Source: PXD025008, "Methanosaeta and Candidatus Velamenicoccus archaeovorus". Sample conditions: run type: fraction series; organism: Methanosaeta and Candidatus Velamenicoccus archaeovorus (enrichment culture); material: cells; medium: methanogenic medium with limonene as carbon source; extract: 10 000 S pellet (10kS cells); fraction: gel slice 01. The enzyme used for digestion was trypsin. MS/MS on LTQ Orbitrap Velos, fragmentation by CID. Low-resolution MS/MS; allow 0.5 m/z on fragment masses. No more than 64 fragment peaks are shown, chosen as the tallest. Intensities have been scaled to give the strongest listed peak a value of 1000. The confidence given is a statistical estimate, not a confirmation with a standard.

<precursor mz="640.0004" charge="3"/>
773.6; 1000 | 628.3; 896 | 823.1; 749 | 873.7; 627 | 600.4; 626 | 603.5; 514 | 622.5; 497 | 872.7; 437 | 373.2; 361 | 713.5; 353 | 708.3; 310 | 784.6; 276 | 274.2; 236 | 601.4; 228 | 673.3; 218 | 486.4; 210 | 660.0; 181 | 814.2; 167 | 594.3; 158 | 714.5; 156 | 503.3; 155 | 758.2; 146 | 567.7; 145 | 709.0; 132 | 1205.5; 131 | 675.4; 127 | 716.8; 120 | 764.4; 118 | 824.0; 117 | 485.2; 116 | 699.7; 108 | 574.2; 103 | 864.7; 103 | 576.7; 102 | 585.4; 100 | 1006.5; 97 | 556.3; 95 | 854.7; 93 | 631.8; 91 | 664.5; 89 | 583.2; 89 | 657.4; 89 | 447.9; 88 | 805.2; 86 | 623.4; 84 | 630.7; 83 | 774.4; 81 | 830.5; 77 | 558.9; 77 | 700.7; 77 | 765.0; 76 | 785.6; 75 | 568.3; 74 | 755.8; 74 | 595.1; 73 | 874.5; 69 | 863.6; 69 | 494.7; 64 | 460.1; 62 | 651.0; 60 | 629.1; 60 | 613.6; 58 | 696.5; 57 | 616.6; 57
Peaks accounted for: y2 (274.2), y3 (373.2), y4 (486.4), y5 (600.4), y6 (713.5), y7 (784.6), y11++ (622.5), y12++ (673.3), y13++ (708.3), y14++ (758.2), y17++ (873.7), b6 (503.3), b7 (574.2), b8 (675.4), b11 (1006.5), b12++ (567.7), b13 (1205.5), b13++ (603.5), b14++ (660.0), b15++ (716.8), b16++ (773.6), b17++ (823.1), b18++ (872.7), y6-NH3 (696.5), b6-H2O (485.2), b7-H2O (556.3), b8-H2O (657.4), b11-H2O++ (494.7), b12-H2O++ (558.9), b13-H2O++ (594.3), b14-H2O++ (651.0), b16-H2O++ (764.4), b17-H2O++ (814.2), b18-H2O++ (863.6), y5 13C (601.4), y6 13C (714.5), y7 13C (785.6)
Possible peptides: {"ATSGSVATSDEQALNLVVR": 0.99}
Modifications: none
Molecular formula: C79H136N24O31
Calculated mass: 1916.9803 Da
Precursor error: -0.5 ppm
Explained intensity: 75%
Bonds covered: 13 of 18
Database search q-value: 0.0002